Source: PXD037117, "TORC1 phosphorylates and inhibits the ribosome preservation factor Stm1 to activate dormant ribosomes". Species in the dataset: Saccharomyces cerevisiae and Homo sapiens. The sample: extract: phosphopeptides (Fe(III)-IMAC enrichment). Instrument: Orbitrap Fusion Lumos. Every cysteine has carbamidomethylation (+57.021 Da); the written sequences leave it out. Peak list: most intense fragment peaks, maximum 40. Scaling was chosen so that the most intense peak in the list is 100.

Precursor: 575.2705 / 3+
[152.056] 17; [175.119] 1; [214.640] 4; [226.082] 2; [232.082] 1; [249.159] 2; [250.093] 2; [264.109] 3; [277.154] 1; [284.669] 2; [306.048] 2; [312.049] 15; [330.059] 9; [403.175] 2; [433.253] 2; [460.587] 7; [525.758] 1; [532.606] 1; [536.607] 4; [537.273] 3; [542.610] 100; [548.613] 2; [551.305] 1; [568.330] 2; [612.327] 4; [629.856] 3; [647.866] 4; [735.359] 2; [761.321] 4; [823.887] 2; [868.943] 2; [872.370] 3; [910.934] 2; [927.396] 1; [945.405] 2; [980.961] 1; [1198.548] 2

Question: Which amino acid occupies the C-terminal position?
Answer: R, that is, arginine.

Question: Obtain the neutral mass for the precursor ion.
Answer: Result 1722.790 Da; calc: (m/z − 1.00728) × 3.

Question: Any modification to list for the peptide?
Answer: Yes. Mods: phosphorylation on S12.

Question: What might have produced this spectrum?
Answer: MDRPSSSPSIAS(+79.97)PRR
Posterior probability: 98%

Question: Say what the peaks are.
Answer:
542.610: prec-H3PO4+++
612.327: y(12)-H3PO4++
214.640: y(3)++
761.321: b(7)+
945.405: b(9)+
568.330: y(5)-H3PO4+
433.253: y(8)-H3PO4++
403.175: b(3)+
1198.548: b(12)-H3PO4+
284.669: y(5)-H3PO4++
525.758: y(9)++
927.396: b(9)-H2O+
175.119: y(1)+

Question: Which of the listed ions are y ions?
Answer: y1, y3 and y9.